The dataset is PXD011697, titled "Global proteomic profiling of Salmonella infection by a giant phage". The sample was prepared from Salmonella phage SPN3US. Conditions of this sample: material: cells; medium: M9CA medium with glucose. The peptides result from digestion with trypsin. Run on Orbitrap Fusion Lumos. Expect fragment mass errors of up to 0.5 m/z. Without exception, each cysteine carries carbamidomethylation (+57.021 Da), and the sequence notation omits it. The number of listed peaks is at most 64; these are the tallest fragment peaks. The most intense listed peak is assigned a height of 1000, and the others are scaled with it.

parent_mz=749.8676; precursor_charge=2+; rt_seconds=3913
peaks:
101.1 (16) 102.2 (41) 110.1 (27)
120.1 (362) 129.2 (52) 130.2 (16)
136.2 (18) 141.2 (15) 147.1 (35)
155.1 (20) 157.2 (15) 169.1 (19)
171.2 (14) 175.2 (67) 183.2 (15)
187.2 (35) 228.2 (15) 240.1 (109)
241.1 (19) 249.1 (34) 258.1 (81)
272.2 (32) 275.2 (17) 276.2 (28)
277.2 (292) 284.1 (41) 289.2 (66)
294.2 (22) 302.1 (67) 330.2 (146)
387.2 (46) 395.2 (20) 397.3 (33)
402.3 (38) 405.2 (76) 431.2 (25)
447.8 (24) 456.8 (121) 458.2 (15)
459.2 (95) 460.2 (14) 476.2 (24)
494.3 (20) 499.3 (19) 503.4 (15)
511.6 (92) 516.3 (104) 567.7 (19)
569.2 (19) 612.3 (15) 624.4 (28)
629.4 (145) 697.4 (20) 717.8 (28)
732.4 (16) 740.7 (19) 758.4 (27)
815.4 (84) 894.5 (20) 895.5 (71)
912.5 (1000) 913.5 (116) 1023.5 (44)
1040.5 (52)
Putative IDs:
1) [Gln->pyro-Glu]-QAFEQPGELNINR (secure, 99%)
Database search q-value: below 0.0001
Precursor neutral mass: 1497.721 Da
Fragment matches:
912.5,y8
120.1,Imm-F
330.2,b3
629.4,y5
456.8,y8^2
913.5,y8 iso1
516.3,y4
459.2,b4
815.4,y7
895.5,y8-NH3
302.1,a3
175.2,y1
289.2,y2
1040.5,y9
1023.5,y9-NH3
402.3,y3
272.2,y2-NH3
758.4,y6
431.2,a4
447.8,y8-H2O^2
460.2,b4 iso1